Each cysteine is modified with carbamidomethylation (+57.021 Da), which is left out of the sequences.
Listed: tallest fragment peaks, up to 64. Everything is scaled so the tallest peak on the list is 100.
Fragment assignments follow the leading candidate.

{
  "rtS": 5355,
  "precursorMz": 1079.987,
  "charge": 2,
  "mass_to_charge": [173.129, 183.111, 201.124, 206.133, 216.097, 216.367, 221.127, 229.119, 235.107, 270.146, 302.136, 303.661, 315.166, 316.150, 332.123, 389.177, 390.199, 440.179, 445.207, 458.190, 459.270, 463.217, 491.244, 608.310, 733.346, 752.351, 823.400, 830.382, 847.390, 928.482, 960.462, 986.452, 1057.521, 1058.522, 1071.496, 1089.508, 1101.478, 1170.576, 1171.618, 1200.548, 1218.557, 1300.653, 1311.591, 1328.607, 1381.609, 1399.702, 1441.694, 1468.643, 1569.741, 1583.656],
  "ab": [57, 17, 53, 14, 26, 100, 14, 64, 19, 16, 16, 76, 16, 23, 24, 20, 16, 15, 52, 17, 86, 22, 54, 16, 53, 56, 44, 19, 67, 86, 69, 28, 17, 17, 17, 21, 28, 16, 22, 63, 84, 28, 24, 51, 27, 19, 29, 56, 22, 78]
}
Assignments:
390.199  y_3
491.244  y_4
733.346  y_6
847.390  y_7
960.462  y_8
1089.508  y_9
1218.557  y_10
1381.609  y_11
1468.643  y_12
1583.656  y_13
229.119  b_2
463.217  b_4
1200.548  y_10-H2O
445.207  b_4-H2O
201.124  a_2
1071.496  precursor-NH3^2+
216.097  internal TN
235.107  internal FS
316.150  internal SLD
Best hit: IDFSLDSYEELNNQTNEK - very high
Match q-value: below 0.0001
Protein: Dynamin N-terminal domain-containing protein (SMU_682, Q8DV34)
Residues: 584-601
Species: Streptococcus mutans
Stretches of unproven order: I1-D2, F3-S4, N13-Q14, N16-K18

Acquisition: Sample: Streptococcus mutans serotype C. Protein digestion was performed with trypsin. The mass spectrometer was Q Exactive HF.